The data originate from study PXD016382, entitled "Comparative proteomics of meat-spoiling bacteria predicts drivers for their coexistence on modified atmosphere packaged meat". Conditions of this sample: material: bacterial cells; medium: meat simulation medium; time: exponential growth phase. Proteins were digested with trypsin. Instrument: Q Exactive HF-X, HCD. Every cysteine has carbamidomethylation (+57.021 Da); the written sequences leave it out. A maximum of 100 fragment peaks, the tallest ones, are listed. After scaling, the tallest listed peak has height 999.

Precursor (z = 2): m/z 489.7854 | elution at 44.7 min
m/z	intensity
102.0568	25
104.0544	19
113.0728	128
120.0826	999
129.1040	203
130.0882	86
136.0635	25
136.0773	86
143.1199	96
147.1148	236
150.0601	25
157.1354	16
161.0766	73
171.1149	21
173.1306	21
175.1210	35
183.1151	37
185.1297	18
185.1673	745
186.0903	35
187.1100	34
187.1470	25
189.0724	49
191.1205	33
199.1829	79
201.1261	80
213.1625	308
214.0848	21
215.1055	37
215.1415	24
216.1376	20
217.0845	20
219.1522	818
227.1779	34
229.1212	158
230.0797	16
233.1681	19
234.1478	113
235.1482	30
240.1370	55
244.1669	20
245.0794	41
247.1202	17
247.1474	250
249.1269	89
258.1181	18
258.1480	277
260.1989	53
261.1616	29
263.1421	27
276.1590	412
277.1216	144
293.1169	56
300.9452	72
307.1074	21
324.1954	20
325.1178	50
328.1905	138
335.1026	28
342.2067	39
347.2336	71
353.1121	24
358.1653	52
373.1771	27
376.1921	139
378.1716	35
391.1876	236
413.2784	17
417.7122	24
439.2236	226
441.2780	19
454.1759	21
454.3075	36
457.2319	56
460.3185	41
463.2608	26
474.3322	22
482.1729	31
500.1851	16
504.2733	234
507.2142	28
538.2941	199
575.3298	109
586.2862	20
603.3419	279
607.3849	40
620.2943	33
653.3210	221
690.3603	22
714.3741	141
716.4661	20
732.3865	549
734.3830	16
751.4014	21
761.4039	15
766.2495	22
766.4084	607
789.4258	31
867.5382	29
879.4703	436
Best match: VLLDVYEK, 99%
PTMs: none | Precursor error: +13.2 ppm | Matched intensity: 36% | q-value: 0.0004 | Protein match: Dipeptidase PepV (pepV, A0AAW9K5N3) | Location: 394-401 | Species: Carnobacterium maltaromaticum
Peaks accounted for:
y1: 147.1148
y2: 276.1590
y3: 439.2236
y4: 538.2941
y5: 653.3210
y6: 766.4084
b2: 213.1625
b4: 441.2780
y1-H2O: 129.1040
y1-NH3: 130.0882
y2-H2O: 258.1480
a2: 185.1673
a4: 413.2784
int LDV: 328.1905
int LLD: 342.2067
int DVY: 378.1716
int DVYE: 507.2142
imm E: 102.0568
imm Y: 136.0773
Probable co-eluting peptide: VFEVLDEK [z=2] - b2 247.1474, b3 376.1921, y3 391.1876, y4 504.2733, y5 603.3419, y6 732.3865